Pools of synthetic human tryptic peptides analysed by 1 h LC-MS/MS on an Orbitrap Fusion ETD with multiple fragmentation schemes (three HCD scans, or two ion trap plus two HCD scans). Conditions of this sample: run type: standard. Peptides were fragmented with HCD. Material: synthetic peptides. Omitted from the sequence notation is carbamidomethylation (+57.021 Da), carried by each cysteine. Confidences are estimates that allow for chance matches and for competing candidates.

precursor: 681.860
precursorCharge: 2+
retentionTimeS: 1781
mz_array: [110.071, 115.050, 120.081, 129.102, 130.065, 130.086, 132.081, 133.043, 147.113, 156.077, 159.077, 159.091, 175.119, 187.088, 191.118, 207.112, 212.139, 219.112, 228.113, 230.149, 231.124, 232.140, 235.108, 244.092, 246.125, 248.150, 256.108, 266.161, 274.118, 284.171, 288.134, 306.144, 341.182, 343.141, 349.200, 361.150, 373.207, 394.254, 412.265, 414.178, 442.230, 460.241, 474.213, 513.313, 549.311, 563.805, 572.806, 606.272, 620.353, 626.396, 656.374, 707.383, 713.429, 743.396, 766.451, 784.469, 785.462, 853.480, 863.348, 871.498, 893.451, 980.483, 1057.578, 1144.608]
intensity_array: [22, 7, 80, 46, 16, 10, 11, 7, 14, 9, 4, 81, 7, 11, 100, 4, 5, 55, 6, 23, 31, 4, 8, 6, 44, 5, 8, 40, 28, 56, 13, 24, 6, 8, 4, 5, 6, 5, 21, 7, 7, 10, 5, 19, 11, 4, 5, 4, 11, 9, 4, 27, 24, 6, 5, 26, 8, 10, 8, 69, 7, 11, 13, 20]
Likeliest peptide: AFSWSASLTKHK (confidence 99%)
Formula: C63H95N17O17
Theoretical neutral mass: 1361.7092 Da
Share of listed intensity explained: 78%
Residues the ladder does not order: A1-F2
Peak labels: 147.11 is y1; 284.17 is y2; 412.27 is y3; 513.31 is y4; 626.40 is y5; 713.43 is y6; 784.47 is y7; 871.50 is y8; 1057.58 is y9; 1144.61 is y10; 572.81 is y10^2; 219.11 is b2; 306.14 is b3; 129.10 is y1-18; 130.09 is y1-17; 266.16 is y2-18; 394.25 is y3-18; 766.45 is y7-18; 853.48 is y8-18; 563.81 is y10-18^2; 288.13 is b3-18; 474.21 is b4-18; 191.12 is a2; 159.08 is internal-SA; 207.11 is internal-FS-28; 212.14 is internal-TK-18; 230.15 is internal-TK; 235.11 is internal-FS; 246.13 is internal-SW-28; 256.11 is internal-SW-18; 274.12 is internal-SW; 343.14 is internal-SWS-18; 361.15 is internal-SWS; 373.21 is internal-ASLT; 110.07 is immonium H; 120.08 is immonium F; 159.09 is immonium W